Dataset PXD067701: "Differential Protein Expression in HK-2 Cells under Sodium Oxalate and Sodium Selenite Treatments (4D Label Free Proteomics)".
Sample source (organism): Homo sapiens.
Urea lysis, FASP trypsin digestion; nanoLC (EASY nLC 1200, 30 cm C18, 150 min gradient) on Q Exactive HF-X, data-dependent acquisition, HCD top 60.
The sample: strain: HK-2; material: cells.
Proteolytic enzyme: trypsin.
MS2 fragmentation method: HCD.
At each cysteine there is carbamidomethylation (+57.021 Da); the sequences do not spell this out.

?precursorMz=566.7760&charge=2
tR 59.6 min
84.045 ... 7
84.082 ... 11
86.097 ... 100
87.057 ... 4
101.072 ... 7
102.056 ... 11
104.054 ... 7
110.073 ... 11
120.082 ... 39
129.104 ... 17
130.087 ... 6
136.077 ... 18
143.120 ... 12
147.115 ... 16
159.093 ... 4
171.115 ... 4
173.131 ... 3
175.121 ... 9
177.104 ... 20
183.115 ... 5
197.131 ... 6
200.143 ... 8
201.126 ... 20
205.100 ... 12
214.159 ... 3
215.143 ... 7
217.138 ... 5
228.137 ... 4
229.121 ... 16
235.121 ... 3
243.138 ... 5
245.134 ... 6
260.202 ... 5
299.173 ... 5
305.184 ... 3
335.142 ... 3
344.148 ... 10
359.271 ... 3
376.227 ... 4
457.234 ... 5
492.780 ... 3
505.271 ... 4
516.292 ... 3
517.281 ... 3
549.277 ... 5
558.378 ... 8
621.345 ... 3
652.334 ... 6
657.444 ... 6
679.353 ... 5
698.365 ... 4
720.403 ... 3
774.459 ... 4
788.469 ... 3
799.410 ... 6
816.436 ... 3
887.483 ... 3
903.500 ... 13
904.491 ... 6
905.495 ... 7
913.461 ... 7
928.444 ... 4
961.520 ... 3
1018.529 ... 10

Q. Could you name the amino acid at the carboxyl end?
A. K = lysine.

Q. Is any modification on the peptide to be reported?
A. No, none.

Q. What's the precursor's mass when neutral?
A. By the relation M = (m/z − 1.00728) × 2, M is 1131.537 Da.

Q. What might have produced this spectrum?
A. {"GFEFFEASAK": "near certain"}

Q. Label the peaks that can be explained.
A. 84.05 (E-H2O immonium); 84.08 (K-NH3 immonium); 102.06 (E immonium); 120.08 (F immonium); 129.10 (y1-H2O); 130.09 (y1-NH3); 147.12 (y1); 177.10 (a2); 200.14 (y2-H2O); 201.13 (y2-NH3); 205.10 (b2); 305.18 (y3); 376.23 (y4); 505.27 (y5); 652.33 (y6); 799.41 (y7); 928.44 (y8)

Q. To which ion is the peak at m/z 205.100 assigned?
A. The peak at m/z 205.100 is b2: the first 2 residues (GF), charge 1+.

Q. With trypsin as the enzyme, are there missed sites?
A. None were missed.

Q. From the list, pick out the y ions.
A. y1, y3, y4, y5, y6, y7 and y8.